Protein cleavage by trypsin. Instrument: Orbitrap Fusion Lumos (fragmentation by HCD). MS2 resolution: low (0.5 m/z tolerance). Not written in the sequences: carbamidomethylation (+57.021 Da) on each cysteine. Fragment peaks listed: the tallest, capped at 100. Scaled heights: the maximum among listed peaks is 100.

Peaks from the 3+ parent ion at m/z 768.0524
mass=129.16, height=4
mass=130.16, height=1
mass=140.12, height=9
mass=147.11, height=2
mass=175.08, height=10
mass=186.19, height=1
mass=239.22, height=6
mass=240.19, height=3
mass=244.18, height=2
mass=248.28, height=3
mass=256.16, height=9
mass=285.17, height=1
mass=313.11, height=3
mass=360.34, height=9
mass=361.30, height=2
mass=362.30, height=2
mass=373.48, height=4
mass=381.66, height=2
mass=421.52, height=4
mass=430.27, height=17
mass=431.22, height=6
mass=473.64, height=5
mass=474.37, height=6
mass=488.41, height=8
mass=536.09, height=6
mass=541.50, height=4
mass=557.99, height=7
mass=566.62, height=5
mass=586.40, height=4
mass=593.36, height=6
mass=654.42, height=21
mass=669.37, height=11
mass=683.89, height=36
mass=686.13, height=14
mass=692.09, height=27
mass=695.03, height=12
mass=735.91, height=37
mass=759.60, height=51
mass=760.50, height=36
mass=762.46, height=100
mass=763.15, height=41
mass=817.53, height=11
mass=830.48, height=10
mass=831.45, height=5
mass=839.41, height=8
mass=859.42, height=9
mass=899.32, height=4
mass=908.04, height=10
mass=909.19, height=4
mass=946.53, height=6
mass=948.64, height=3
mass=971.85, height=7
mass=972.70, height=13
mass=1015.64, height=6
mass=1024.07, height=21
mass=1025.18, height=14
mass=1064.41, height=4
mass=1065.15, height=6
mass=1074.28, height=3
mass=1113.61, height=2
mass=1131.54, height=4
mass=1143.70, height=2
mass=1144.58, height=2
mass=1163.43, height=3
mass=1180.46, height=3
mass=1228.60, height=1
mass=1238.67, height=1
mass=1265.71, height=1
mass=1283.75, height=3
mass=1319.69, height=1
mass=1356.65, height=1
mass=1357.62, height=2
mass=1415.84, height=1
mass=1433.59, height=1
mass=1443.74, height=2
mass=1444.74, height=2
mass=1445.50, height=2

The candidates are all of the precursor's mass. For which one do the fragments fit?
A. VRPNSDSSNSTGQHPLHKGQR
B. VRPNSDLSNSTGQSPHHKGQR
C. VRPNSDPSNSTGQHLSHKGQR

Candidate B, VRPNSDLSNSTGQSPHHKGQR. Matching b and y ions: 14 for A, 30 for B and 13 for C.

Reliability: confident
Fragment ions:
762.46: y6
1024.07: y19++
430.27: y7++
817.53: y15++
669.37: b6
175.08: y1
830.48: b16-H2O++
908.04: b17++
859.42: y7
256.16: b2
360.34: y3
488.41: y4
839.41: b16++
239.22: b2-NH3
946.53: y8
566.62: y10++
1131.54: y10
586.40: b11++
361.30: y3 M+1
1443.74: b14
1228.60: b12
1356.65: b13
1319.69: y12